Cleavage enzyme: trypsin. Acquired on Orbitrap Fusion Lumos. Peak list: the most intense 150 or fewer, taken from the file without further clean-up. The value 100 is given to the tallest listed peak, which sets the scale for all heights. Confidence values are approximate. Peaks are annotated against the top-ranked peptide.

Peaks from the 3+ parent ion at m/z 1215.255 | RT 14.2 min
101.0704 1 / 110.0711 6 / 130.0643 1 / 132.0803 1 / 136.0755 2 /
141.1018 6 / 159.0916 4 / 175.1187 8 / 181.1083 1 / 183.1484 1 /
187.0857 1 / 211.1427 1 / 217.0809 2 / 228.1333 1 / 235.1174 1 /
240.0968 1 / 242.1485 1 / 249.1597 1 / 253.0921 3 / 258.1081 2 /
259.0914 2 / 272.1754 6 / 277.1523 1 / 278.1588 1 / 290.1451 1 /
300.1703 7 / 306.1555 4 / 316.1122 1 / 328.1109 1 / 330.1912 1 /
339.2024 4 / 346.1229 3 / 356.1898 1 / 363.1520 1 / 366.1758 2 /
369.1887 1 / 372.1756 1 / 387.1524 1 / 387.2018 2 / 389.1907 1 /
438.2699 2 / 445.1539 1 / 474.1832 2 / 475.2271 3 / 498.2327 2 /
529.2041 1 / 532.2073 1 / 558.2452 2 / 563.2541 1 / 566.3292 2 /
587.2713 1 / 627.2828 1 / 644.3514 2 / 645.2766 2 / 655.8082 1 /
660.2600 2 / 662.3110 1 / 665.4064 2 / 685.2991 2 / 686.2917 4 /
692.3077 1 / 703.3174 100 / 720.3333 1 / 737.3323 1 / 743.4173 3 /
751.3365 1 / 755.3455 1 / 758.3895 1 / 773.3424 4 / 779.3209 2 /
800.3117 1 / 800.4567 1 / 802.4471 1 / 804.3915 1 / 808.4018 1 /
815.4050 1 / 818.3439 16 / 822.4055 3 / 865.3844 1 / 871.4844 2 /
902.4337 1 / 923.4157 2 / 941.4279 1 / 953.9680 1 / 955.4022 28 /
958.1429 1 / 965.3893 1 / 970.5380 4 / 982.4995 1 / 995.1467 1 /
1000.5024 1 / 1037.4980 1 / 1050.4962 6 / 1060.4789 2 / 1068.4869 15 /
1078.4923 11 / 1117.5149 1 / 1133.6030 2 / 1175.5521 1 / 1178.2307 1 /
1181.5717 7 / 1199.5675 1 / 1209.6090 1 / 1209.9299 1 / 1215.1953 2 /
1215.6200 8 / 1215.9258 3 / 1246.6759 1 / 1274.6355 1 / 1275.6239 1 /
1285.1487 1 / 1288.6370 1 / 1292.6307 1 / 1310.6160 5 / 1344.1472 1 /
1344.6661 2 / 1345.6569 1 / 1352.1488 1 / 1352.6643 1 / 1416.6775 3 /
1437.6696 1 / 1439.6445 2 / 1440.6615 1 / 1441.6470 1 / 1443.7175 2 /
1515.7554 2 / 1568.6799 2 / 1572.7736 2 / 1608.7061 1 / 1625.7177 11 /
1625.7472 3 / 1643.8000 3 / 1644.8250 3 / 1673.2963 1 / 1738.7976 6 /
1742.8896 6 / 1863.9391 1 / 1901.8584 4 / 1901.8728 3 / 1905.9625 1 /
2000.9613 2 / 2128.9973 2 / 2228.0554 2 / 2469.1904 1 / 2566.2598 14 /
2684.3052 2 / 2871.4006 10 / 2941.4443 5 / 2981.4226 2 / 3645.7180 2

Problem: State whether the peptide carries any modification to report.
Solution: No, none.

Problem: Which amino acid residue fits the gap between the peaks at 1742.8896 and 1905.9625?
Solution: The difference is 163.0729, which corresponds to tyrosine (Y), residue mass 163.0633.

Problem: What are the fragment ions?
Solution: 175.1187 y1; 290.1451 y2; 475.2271 y4; 703.3174 y6; 818.3439 y7; 955.4022 y8; 1068.4869 y9; 1181.5717 y10; 1310.6160 y11; 655.8082 y11^2; 1439.6445 y12; 720.3333 y12^2; 1568.6799 y13; 1625.7177 y14; 1738.7976 y15; 1901.8728 y16; 2000.9613 y17; 2128.9973 y19; 2228.0554 y20; 2469.1904 y22; 2566.2598 y23; 1352.1488 y24^2; 2871.4006 y26; 300.1703 b2; 387.2018 b3; 645.2766 b5; 773.3424 b6; 941.4279 b8; 1078.4923 b9; 1175.5521 b10; 1288.6370 b11; 1416.6775 b12; 1515.7554 b13; 758.3895 b13^2; 1572.7736 b14; 1643.8000 b15; 822.4055 b15^2; 1742.8896 b16; 1905.9625 b17; 2941.4443 b26; 685.2991 y6-H2O; 686.2917 y6-NH3; 1608.7061 y14-NH3; 1274.6355 y23-H2O^2; 2981.4226 y27-H2O; 369.1887 b3-H2O; 498.2327 b4-H2O; 627.2828 b5-H2O; 755.3455 b6-H2O; 923.4157 b8-H2O; 1060.4789 b9-H2O; 272.1754 a2; 1050.4962 a9; 183.1484 int(PL-CO); 211.1427 int(PL); 217.0809 int(SE); 228.1333 int(QV); 235.1174 int(HP); 240.0968 int(EQ-H2O); 242.1485 int(LQ); 249.1597 int(YL-CO); 253.0921 int(HD); 258.1081 int(EQ); 259.0914 int(EE); 277.1523 int(YL); 306.1555 int(PAH); 316.1122 int(GEE); 328.1109 int(SEE-H2O); 339.2024 int(PLQ); 346.1229 int(SEE); 356.1898 int(QVGA); 366.1758 int(LHD); 372.1756 int(EEL); 387.1524 int(EEQ); 438.2699 int(PLQV); 445.1539 int(GEEE); 474.1832 int(SEEQ); 529.2041 int(PMGQD); 566.3292 int(PLQVGA); 644.3514 int(PAHPLQ); 101.0704 imm(Q); 110.0711 imm(H); 136.0755 imm(Y); 159.0916 imm(W)

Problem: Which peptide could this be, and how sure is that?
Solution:
- LWSEEQPAHPLQVGAVYLGEEELLHDPMGQDR | 0.99

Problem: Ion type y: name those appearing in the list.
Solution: y1, y2, y4, y6, y7, y8, y9, y10, y11, y12, y13, y14, y15, y16, y17, y19, y20, y22, y23, y24 and y26.

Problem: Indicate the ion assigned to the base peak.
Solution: The peak at m/z 703.3174 is assigned to y6, which represents the last 6 residues (PMGQDR), charge 1+.

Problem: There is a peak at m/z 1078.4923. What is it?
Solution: m/z 1078.4923 is identified as b9, representing the first 9 residues (LWSEEQPAH), charge 1+.